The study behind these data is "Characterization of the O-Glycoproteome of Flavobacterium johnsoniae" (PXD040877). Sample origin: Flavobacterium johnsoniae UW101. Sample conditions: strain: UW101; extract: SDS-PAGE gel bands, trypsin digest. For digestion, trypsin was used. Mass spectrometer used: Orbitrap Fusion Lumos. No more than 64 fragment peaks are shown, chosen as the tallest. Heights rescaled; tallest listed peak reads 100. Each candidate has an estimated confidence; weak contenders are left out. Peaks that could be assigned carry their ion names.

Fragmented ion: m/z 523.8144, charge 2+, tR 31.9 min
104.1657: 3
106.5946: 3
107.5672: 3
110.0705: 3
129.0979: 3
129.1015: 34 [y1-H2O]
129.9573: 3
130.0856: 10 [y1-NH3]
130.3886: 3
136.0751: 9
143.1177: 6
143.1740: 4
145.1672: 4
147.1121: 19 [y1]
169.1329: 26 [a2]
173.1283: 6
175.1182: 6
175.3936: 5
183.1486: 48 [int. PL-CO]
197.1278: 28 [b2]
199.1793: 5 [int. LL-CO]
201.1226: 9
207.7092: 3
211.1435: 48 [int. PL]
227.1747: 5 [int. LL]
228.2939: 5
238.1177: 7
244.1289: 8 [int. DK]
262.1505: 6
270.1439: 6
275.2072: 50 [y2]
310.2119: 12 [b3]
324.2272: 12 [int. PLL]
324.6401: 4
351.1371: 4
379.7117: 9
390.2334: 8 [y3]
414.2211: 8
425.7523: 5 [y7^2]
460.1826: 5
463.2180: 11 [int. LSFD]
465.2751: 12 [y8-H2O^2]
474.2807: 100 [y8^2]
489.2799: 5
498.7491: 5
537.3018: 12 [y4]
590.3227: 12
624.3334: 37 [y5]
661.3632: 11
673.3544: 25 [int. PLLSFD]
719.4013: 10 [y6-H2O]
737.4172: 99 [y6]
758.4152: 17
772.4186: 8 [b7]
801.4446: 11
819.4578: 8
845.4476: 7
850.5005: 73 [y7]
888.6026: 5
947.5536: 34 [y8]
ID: VPLLSFDKK - 0.99
Formula: C50H83N11O13; Monoisotopic mass: 1045.6172 Da; Error: -2.8 ppm; Cleavages seen: 8 of 8; Protein's organism: Flavobacterium johnsoniae; Order not fixed by the main ion series: none
Likely also present: LSSPATLNSR/2 at m/z 523.28, with 175.1182 (y1); 201.1226 (b2); 262.1505 (y2); 489.2799 (y4); 590.3227 (y5); 661.3632 (y6); 758.4152 (y7); 845.4476 (y8)